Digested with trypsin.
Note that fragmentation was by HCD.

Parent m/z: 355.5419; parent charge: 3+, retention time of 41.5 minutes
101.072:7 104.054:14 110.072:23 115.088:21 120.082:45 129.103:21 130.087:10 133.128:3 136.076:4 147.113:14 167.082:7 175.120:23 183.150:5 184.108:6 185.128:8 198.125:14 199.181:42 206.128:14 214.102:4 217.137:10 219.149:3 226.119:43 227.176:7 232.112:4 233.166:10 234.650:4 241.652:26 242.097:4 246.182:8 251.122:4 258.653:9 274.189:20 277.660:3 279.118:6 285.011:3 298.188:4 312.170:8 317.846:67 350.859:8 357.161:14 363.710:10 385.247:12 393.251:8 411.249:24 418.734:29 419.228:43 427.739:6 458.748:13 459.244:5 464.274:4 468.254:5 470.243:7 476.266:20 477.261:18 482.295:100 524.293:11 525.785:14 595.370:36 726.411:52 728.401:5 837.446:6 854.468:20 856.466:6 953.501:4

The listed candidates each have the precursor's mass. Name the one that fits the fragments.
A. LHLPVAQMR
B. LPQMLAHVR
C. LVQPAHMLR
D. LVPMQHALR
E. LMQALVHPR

Candidate B, LPQMLAHVR. Matches (b and y ions) = 2 for A, 12 for B, 2 for C, 2 for D and 2 for E.

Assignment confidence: firm
Peak labels:
  175.120 y1
  274.189 y2
  411.249 y3
  206.128 y3++
  595.370 y5
  298.188 y5++
  726.411 y6
  363.710 y6++
  854.468 y7
  427.739 y7++
  476.266 y8++
  317.846 y8+++
  470.243 b4
  464.274 y4-H2O
  837.446 y7-NH3
  419.228 y7-NH3++
  183.150 a2
  357.161 PQM internal
  101.072 imm. Q
  104.054 imm. M
  110.072 imm. H